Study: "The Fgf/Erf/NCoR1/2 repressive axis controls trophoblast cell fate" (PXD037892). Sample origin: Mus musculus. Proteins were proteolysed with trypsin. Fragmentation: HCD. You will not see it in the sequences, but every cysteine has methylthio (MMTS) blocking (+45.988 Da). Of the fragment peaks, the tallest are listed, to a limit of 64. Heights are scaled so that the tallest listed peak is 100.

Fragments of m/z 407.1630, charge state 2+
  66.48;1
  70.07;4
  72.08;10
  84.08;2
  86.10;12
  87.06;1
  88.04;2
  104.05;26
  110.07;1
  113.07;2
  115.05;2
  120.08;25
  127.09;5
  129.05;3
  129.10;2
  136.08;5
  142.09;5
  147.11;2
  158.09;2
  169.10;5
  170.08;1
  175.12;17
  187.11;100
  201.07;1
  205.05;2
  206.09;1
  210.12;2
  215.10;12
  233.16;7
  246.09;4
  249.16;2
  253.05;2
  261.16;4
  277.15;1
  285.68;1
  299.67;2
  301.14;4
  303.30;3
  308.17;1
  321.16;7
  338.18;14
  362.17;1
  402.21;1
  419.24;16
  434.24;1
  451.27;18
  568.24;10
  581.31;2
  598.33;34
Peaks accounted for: 175.12 (y1), 419.24 (y3), 568.24 (y4), 115.05 (b2), 246.09 (b3), 158.09 (y1-NH3), 402.21 (y3-NH3), 87.06 (a2), 70.07 (imm. P), 104.05 (imm. M), 120.08 (imm. F)
Match: GGMCPFR 0.95
Mass error: -2.1 ppm | Explained intensity: 28% | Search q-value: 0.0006 | Species: Mus musculus | Precursor neutral mass: 812.311 Da